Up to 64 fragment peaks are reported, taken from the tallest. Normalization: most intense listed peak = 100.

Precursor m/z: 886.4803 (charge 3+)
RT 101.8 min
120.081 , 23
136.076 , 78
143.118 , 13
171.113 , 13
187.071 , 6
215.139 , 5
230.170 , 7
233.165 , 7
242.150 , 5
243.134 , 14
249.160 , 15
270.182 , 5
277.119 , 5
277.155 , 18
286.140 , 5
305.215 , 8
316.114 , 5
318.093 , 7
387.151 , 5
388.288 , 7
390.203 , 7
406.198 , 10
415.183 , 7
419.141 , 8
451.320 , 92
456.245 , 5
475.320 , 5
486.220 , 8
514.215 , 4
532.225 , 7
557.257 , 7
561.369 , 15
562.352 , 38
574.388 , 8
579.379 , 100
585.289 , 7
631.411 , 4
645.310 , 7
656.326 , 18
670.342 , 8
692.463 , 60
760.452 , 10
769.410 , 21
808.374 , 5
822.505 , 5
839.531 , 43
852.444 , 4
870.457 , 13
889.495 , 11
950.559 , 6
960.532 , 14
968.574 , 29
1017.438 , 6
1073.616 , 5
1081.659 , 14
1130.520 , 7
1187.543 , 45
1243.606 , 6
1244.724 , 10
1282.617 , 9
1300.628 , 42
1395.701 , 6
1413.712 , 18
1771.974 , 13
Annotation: 120.08 (immonium F), 136.08 (immonium Y), 143.12 (a(2)), 171.11 (b(2)), 187.07 (int(GE)), 215.14 (int(LT)), 242.15 (int(LQ)), 243.13 (int(LE)), 249.16 (int(LY-CO)), 270.18 (b(3)), 277.12 (int(EF)), 277.16 (int(LY)), 286.14 (int(VGE)), 305.22 (tag ion), 316.11 (int(GEE)), 318.09 (int(SDD)), 387.15 (int(GEEA)), 390.20 (int(LEF)), 406.20 (int(YLE)), 415.18 (int(VGEE)), 419.14 (int(TSDD)), 451.32 (y(1)), 456.25 (b(5)), 561.37 (y(2)-H2O), 562.35 (y(2)-NH3), 579.38 (y(2)), 585.29 (b(6)), 656.33 (b(7)), 692.46 (y(3)), 769.41 (b(8)), 822.51 (y(4)-NH3), 839.53 (y(4)), 852.44 (b(9)-H2O), 870.46 (b(9)), 950.56 (y(5)-H2O), 968.57 (y(5)), 1081.66 (y(6)), 1187.54 (b(12)), 1244.72 (y(7)), 1282.62 (b(13)-H2O), 1300.63 (b(13)), 1395.70 (b(14)-H2O), 1413.71 (b(14))
Proposed peptide: AVVGEEALTSDDLLYLEFLQK[TMTpro]
ID confidence: very high, 99%
Modified residues: a TMTpro tag on K21; Matched intensity: 85%; Bond coverage: 16 of 20; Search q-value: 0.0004; Organism: Rattus norvegicus; Measured neutral mass: 2656.419 Da

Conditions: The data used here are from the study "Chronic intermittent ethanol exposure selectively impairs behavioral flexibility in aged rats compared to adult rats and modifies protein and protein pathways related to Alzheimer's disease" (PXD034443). Sample source (organism): Rattus norvegicus. Sample details: material: hippocampus; time: young adult (8 weeks old at start); tmt mix: ethanol gavage and water gavage rats; fraction: 19. Enzyme: trypsin. Which instrument? Q Exactive HF.